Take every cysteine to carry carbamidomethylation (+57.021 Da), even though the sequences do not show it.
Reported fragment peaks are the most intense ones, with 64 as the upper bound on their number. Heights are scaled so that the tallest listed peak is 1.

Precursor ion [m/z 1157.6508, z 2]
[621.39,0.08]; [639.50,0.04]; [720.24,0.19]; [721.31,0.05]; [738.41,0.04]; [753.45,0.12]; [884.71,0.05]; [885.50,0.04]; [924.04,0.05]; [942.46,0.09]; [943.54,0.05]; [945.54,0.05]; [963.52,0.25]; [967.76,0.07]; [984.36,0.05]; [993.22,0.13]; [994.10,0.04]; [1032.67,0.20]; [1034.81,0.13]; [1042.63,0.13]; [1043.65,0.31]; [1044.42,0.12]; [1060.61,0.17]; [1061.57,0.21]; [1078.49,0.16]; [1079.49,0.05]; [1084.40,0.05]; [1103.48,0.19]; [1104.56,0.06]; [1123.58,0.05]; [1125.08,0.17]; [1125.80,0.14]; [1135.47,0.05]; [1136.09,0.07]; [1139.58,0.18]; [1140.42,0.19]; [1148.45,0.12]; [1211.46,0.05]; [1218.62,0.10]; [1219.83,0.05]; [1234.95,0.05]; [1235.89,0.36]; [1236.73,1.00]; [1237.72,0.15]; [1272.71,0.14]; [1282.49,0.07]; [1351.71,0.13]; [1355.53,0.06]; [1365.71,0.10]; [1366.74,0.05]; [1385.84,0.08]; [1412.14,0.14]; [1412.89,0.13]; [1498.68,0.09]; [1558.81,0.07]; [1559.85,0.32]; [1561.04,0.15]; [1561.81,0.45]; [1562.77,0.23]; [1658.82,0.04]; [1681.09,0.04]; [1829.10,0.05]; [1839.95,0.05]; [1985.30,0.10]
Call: ELIHQNEVPLVLLSSGVGVTPL
Confidence: 90%
Alternative assignments: none found
PTMs: none
Calculated mass: 2313.2944 Da
Share of listed intensity explained: 36%
Organism: Saccharomyces cerevisiae
Measured neutral mass: 2313.287 Da
Order not fixed by the main ion series: E1-Q5, N6-V8, L10-V11, L13-V17, G18-V19, T20-L22
Annotation: 1236.73: y13-H2O | 1043.65: b20^2 or b9-NH3 | 963.52: b8 | 1032.67: a9 | 1060.61: b9 | 1237.72: y13-H2O 13C | 1272.71: b11 | 1042.63: y11 | 1351.71: y14 | 993.22: b19^2 | 1148.45: p-H2O^2 | 621.39: b5 | 1385.84: b12 | 1829.10: b17 | 945.54: b8-H2O | 1123.58: y12-H2O

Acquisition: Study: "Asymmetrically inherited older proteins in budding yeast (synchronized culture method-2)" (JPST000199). The sample was sourced from Saccharomyces cerevisiae. Sample details: run type: fraction series; material: daughter cells; time: one synchronized cell cycle from virgin G1 cells; fraction: 3. The digesting enzyme was trypsin. Measured on LTQ Orbitrap. Low-resolution MS/MS; allow 0.5 m/z on fragment masses.